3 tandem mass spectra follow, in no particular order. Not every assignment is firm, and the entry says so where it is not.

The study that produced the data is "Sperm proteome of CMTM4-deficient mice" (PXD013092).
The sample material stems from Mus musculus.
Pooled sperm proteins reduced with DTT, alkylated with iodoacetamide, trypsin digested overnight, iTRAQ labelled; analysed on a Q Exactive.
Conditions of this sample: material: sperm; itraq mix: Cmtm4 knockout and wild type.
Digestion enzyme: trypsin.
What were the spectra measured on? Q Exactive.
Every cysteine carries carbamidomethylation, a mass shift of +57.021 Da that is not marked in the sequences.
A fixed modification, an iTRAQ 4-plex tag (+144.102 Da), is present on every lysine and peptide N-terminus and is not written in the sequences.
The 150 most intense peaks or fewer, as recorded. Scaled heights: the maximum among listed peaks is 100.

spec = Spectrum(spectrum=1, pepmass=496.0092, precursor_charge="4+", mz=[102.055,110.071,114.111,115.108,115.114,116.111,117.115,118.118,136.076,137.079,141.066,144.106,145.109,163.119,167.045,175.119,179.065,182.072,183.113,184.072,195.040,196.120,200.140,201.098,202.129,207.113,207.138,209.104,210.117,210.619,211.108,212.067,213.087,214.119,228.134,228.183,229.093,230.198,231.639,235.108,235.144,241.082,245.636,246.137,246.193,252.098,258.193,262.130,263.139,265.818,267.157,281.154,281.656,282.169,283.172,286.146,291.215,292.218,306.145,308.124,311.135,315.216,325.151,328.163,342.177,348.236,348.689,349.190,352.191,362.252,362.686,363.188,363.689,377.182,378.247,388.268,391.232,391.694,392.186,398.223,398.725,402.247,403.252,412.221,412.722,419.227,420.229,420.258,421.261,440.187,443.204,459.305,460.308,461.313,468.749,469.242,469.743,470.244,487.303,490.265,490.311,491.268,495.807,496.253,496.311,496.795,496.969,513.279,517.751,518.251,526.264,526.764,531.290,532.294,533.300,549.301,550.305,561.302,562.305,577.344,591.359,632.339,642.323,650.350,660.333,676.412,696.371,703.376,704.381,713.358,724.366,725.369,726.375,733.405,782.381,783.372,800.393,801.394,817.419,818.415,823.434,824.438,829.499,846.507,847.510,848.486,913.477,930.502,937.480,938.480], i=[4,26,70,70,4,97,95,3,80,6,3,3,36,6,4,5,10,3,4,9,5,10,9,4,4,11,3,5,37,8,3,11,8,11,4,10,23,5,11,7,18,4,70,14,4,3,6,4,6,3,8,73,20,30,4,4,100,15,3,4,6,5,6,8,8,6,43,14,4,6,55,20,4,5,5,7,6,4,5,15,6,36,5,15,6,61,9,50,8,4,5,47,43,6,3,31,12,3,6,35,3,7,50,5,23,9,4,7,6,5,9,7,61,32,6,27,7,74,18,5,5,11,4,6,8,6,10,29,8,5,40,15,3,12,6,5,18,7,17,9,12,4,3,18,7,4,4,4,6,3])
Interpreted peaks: none made
Proposed peptide: no reliable match

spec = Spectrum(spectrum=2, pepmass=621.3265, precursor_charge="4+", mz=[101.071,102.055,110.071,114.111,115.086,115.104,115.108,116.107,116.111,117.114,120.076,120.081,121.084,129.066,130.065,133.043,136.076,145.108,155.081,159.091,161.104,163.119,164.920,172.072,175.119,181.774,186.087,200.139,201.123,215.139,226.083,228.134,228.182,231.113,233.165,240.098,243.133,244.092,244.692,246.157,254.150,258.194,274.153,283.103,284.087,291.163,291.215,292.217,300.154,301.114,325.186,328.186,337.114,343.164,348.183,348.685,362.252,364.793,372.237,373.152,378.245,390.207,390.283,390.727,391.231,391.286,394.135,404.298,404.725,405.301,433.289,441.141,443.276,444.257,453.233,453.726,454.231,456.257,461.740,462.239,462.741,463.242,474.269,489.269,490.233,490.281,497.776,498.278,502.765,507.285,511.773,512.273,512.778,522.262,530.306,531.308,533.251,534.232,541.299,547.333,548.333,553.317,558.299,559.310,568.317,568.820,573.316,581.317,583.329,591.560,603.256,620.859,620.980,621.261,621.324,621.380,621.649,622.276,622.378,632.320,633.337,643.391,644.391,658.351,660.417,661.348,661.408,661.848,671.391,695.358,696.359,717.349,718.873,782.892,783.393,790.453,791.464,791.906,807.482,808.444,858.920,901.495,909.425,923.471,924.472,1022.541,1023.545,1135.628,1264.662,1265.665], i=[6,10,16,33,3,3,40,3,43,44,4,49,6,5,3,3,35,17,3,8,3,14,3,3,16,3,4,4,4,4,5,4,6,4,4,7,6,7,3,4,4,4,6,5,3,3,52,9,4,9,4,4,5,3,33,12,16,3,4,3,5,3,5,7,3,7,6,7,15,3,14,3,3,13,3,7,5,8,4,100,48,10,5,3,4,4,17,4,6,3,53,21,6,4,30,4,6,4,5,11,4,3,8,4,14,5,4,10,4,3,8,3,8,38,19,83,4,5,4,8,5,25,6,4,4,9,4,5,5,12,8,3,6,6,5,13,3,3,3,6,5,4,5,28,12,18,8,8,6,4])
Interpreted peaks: none made
Proposed peptide: unknown

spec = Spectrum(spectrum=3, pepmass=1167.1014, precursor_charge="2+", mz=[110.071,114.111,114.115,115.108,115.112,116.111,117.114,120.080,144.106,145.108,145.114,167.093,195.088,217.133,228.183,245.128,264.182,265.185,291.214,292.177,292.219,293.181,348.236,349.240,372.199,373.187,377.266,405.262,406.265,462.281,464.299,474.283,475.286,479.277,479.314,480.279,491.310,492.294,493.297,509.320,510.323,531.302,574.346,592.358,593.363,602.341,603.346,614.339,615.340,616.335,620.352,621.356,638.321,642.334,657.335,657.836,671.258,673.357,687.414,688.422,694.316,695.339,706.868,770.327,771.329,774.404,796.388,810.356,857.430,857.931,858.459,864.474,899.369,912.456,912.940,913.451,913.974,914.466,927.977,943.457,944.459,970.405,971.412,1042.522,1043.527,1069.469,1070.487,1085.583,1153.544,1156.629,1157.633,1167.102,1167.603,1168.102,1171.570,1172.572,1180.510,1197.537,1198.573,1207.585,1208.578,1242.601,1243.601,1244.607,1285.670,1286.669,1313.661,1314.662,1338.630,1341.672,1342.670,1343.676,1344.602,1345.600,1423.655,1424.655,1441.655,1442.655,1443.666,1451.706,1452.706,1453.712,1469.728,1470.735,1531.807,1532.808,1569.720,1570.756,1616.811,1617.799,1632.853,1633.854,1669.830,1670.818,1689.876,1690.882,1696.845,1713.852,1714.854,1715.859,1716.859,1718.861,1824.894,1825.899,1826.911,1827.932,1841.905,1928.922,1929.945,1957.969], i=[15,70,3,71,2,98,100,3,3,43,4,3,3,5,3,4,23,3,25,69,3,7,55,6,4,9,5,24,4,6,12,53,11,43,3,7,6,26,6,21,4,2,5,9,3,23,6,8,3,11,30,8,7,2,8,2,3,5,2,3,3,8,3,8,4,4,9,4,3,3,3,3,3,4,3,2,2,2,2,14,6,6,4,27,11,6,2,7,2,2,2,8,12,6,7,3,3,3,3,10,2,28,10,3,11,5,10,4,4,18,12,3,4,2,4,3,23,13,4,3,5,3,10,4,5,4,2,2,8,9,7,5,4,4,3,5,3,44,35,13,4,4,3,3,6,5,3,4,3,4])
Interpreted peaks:
| m/z | ion |
|---|---|
| 291.21 | y1+ |
| 348.24 | y2+ |
| 479.28 | y3+ |
| 616.34 | y4+ |
| 673.36 | y5+ |
| 774.40 | y6+ |
| 1171.57 | y9+ |
| 1242.60 | y10+ |
| 1341.67 | y11+ |
| 1469.73 | y12+ |
| 1616.81 | y13+ |
| 1713.85 | y14+ |
| 857.43 | y14++ |
| 1841.91 | y15+ |
| 292.18 | b1+ |
| 405.26 | b2+ |
| 492.29 | b3+ |
| 620.35 | b4+ |
| 864.47 | b6+ |
| 1313.66 | b10+ |
| 1451.71 | y12-H2O+ |
| 1452.71 | y12-NH3+ |
| 1824.89 | y15-NH3+ |
| 912.46 | y15-H2O++ |
| 912.94 | y15-NH3++ |
| 474.28 | b3-H2O+ |
| 602.34 | b4-H2O+ |
| 264.18 | a1+ |
| 377.27 | a2+ |
| 464.30 | a3+ |
| 592.36 | a4+ |
| 1285.67 | a10+ |
| 1167.10 | p++ |
| 167.09 | int. GH-CO |
| 195.09 | int. GH |
| 217.13 | int. PF-CO |
| 245.13 | int. PF |
| 373.19 | int. QPF |
| 694.32 | int. PFQVAE[Cation:Na] |
| 110.07 | Imm-H |
| 120.08 | Imm-F |
| 145.11 | whole tag |
| 114.11 | reporter ion |
| 114.12 | reporter ion |
| 115.11 | reporter ion |
| 115.11 | reporter ion |
| 116.11 | reporter ion |
| 117.11 | reporter ion |
| 265.19 | a1+ iso1 |
| 292.22 | y1+ iso1 |
| 293.18 | b1+ iso1 |
| 349.24 | y2+ iso1 |
| 406.27 | b2+ iso1 |
| 475.29 | b3-H2O+ iso1 |
| 480.28 | y3+ iso1 |
| 493.30 | b3+ iso1 |
| 593.36 | a4+ iso1 |
| 603.35 | b4-H2O+ iso1 |
| 621.36 | b4+ iso1 |
| 857.93 | y14++ iso1 |
| 1167.60 | p++ iso1 |
| 1168.10 | p++ iso2 |
| 1172.57 | y9+ iso1 |
| 1243.60 | y10+ iso1 |
| 1244.61 | y10+ iso2 |
| 1286.67 | a10+ iso1 |
| 1314.66 | b10+ iso1 |
| 1342.67 | y11+ iso1 |
| 1343.68 | y11+ iso2 |
| 1453.71 | y12-NH3+ iso1 |
| 1470.74 | y12+ iso1 |
| 1714.85 | y14+ iso1 |
| 1715.86 | y14+ iso2 |
| 1716.86 | y14+ iso3 |
| 1825.90 | y15-NH3+ iso1 |
| 1826.91 | y15-NH3+ iso2 |
Proposed peptide: FLSQPFQVAEVFTGHMGK with a sodium ion in place of a proton (+21.982 Da); the site is not settled, 90%